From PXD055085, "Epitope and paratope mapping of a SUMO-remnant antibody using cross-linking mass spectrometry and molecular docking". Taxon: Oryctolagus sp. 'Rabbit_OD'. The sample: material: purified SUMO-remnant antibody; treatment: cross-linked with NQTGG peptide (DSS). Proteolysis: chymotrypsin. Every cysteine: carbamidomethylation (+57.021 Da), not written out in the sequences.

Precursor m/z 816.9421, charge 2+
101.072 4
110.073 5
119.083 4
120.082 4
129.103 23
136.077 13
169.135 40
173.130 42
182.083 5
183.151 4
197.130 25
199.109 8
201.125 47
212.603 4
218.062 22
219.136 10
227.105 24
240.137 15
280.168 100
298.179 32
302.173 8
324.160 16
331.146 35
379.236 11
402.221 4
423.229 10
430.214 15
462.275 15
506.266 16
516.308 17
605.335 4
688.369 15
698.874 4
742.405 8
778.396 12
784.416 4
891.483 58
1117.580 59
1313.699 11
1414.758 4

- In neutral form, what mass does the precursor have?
  Using (m/z − 1.00728) × 2, the mass is 1631.870 Da.

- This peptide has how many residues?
  Number of residues: 15.

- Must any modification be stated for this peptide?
  No, nothing to report.

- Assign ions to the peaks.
  219.136: y2, 516.308: y5, 742.405: y7, 218.062: b2, 331.146: b3, 430.214: b4, 778.396: b7, 891.483: b8, 1117.580: b10, 1313.699: b12, 1414.758: b13, 201.125: y2-H2O, 302.173: y3-H2O, 698.874: b13-H2O++, 402.221: a4, 169.135: int PV-CO, 197.130: int PV, 199.109: int PE-CO, 227.105: int PE, 280.168: int PVT-H2O, 298.179: int PVT, 324.160: int PEP, 423.229: int PEPV, 462.275: int KGYL, 136.077: imm(Y)

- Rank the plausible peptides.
  1. GCLVKGYLPEPVTVT (0.99)